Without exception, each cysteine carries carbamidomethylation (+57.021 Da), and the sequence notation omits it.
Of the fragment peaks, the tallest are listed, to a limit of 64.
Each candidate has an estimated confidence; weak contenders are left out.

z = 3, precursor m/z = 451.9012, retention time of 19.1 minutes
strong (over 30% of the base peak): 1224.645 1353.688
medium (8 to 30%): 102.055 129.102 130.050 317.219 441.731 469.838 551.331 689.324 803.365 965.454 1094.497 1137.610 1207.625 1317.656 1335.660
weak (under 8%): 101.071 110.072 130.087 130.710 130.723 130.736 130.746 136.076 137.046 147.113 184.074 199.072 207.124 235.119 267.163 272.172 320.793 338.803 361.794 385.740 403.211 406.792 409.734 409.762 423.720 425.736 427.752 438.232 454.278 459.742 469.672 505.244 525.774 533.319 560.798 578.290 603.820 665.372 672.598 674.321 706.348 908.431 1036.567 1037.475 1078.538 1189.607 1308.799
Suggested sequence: (+42.01)-SSTRSQNPHGLK
Confidence in the match: 0.99
Elemental formula: C55H92N20O20
Protein match: Cullin-1 (CUL1, Q13616)
Protein positions: 2-13
Protein's organism: Homo sapiens
Order taken from the database: R4-Q6
What each peak is:
y1 147.113
y3 317.219
y4 454.278
y5 551.331
y6 665.372
y9 1036.567
y10 1137.610
y11 1224.645
b1 130.050
b6 689.324
b7 803.365
b9 1037.475
b10 1094.497
y1-H2O 129.102
y1-NH3 130.087
y10-NH3 2+ 560.798
y11-NH3 1207.625
y11-H2O 2+ 603.820
b2-H2O 199.072
a1 102.055
precursor 1353.688
int(PH-CO) 207.124
int(PH) 235.119
imm. Q 101.071
imm. H 110.072

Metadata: The biological source of the sample is Homo sapiens. Conditions of this sample: strain: Fibro-iPSC; material: cells; treatment: untreated; extract: MHC class I immunoprecipitation (W6/32). Undigested sample; no protease applied. For these measurements the instrument was Q Exactive HF.